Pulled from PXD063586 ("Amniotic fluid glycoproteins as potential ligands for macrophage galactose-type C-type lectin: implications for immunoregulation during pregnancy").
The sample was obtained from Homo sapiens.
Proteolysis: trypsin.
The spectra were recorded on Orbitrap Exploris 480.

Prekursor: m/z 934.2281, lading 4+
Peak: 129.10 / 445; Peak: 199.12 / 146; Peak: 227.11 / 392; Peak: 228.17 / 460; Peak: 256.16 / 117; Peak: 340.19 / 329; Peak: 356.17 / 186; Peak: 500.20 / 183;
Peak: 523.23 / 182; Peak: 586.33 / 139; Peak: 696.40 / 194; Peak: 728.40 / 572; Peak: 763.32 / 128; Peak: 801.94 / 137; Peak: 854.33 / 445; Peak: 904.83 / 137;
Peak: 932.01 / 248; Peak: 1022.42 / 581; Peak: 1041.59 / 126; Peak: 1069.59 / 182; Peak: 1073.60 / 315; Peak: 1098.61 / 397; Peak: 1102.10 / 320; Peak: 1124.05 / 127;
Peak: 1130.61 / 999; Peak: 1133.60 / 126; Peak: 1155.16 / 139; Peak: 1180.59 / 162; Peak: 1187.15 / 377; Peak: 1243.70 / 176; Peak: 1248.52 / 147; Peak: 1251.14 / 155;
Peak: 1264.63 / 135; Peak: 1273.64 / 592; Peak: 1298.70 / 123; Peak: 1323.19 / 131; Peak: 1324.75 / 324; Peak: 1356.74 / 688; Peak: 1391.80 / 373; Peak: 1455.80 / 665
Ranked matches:
1) THTC(cam)PPC(cam)PAPELLGGPSVFLFPPKPK(cam)DTLM(ox)ISR | 0.30
2) THTC(cam)PPC(cam)PAPELLGGPSVFLFPPKPKD(cam)TLM(ox)ISR | 0.05
Measured neutral mass: 3732.883 Da
Annotation under the best match: int. PE 227.11 | int. PEL 340.19 | b4 500.20 | int. PPC(cam)PA 523.23 | y12-CH4SO^2 696.40 | y12^2 728.40 | y13^2 801.94 | b7 854.33 | y24^3 904.83 | y15^2 932.01 | b9 1022.42 | y18-CH4SO^2 1041.59 | y18^2 1073.60 | y20-CH4SO^2 1098.61 | y19^2 1102.10 | y20^2 1130.61 | y9 1133.60 | y21-CH4SO^2 1155.16 | y21^2 1187.15 | y22^2 1243.70 | b11 1248.52 | y24-CH4SO^2 1324.75 | y24^2 1356.74 | y12-CH4SO 1391.80 | y12 1455.80